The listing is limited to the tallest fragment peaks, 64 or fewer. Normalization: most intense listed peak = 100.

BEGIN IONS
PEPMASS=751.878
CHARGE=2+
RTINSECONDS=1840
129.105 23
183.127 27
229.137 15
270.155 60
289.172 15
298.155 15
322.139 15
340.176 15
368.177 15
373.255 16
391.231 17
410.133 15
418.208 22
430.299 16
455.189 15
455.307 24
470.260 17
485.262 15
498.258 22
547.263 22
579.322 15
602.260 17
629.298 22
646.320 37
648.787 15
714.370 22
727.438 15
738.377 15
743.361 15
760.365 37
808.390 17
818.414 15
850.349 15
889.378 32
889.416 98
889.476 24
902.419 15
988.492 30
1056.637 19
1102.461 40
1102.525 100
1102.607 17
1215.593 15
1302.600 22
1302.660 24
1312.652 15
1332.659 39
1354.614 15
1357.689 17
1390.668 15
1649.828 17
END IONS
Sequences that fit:
- LSSINVENVEENR: 0.99
Calculated monoisotopic mass: 1501.7372 Da
Cleavages seen: 10 of 12
Order taken from the database: L1-S2, N12-R13
Ion assignments: y(9)+ 1102.525, y(7)+ 889.416, b(3)-H2O+ 270.155, y(5)+ 646.320, y(6)+ 760.365, y(8)+ 988.492, y(3)+ 418.208, b(5)-NH3+ 498.258, y(4)+ 547.263, y(5)-NH3+ 629.298, y(11)+ 1302.600, y(2)+ 289.172, p-NH3++ 743.361, y(10)+ 1215.593

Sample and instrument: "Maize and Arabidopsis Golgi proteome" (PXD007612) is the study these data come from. The study's record names Arabidopsis thaliana and Zea mays. The study compares the proteomes of ER and Golgi membranes isolated by flotation centrifugation from etiolated maize coleoptiles and young Arabidopsis leaves, focusing on cell wall synthesis enzymes. Maize Golgi membranes were further separated by free-flow electrophoresis into fractions to examine how the proteins are distributed across them. Enzyme: trypsin. Instrument of acquisition: TripleTOF 5600.